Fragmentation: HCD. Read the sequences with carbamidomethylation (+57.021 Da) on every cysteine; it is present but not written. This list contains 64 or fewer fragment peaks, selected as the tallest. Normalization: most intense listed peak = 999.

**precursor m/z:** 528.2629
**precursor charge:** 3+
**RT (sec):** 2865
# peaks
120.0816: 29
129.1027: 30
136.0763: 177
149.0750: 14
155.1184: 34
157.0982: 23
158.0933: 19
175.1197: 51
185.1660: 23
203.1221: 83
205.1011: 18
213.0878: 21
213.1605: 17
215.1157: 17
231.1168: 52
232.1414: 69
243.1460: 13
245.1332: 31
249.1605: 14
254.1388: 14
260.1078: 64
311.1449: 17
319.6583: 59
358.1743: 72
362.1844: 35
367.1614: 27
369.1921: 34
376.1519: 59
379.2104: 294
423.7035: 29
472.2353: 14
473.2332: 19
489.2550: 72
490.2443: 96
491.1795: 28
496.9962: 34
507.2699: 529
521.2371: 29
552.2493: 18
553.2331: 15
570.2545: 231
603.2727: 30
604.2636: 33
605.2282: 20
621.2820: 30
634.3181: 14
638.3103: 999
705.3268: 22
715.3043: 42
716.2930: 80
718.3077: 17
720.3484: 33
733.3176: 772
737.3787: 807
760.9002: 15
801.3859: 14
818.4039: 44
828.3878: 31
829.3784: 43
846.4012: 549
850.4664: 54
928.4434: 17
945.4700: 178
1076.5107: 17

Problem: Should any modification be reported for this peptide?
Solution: No modification to report.

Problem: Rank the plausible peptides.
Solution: KNDPDYIVMQFGR
Est. probability: 0.99

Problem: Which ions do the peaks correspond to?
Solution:
m/z 120.0816: immonium F
m/z 136.0763: immonium Y
m/z 158.0933: y(1)-NH3+
m/z 175.1197: y(1)+
m/z 185.1660: IV-CO internal
m/z 203.1221: VM-CO internal
m/z 213.0878: DP internal
m/z 213.1605: IV internal
m/z 215.1157: y(2)-NH3+
m/z 231.1168: VM internal
m/z 232.1414: y(2)+
m/z 243.1460: b(2)+
m/z 254.1388: y(4)++
m/z 260.1078: MQ internal
m/z 311.1449: y(5)-NH3++
m/z 319.6583: y(5)++
m/z 358.1743: b(3)+
m/z 362.1844: y(3)-NH3+
m/z 367.1614: b(6)++
m/z 369.1921: y(6)++
m/z 376.1519: PDY internal
m/z 379.2104: y(3)+
m/z 423.7035: b(7)++
m/z 489.2550: y(4)-H2O+
m/z 490.2443: y(4)-NH3+
m/z 491.1795: DPDY internal
m/z 507.2699: y(4)+
m/z 553.2331: b(5)-NH3+
m/z 570.2545: b(5)+
m/z 621.2820: y(5)-NH3+
m/z 638.3103: y(5)+
m/z 705.3268: a(6)+
m/z 715.3043: b(6)-H2O+
m/z 716.2930: b(6)-NH3+
m/z 720.3484: y(6)-NH3+
m/z 733.3176: b(6)+
m/z 737.3787: y(6)+
m/z 818.4039: a(7)+
m/z 828.3878: b(7)-H2O+
m/z 829.3784: b(7)-NH3+
m/z 846.4012: b(7)+
m/z 850.4664: y(7)+
m/z 928.4434: b(8)-NH3+
m/z 945.4700: b(8)+
m/z 1076.5107: b(9)+

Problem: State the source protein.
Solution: Tubby-related protein 3 (TULP3, O75386), residues 396 to 408.

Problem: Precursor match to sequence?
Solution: The error is +3.7 ppm, given a calculated m/z of 528.2609.